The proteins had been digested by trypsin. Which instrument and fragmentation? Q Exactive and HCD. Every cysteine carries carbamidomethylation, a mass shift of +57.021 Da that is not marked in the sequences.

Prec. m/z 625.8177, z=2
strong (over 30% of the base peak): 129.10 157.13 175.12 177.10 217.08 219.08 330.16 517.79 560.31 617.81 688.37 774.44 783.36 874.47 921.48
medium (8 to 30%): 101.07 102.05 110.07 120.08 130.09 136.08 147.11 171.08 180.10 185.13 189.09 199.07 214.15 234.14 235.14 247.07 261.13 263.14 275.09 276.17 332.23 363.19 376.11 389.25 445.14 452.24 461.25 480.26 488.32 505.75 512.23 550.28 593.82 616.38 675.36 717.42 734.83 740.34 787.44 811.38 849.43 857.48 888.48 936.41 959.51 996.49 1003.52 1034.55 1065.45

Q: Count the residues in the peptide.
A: It has 11 residues.

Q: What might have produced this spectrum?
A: SELM(ox)GTQVITR (90%)

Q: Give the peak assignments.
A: 101.07: imm. Q | 102.05: imm. E | 175.12: y(1) | 189.09: a(2) | 199.07: b(2)-H2O | 217.08: b(2) | 276.17: y(2) | 330.16: b(3) | 389.25: y(3) | 452.24: y(8)-H2O^2 | 488.32: y(4) | 517.79: y(9)^2 | 593.82: precursor-CH4SO^2 | 616.38: y(5) | 717.42: y(6) | 774.44: y(7) | 857.48: y(8)-CH4SO | 921.48: y(8)

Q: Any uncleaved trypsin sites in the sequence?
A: The peptide contains none.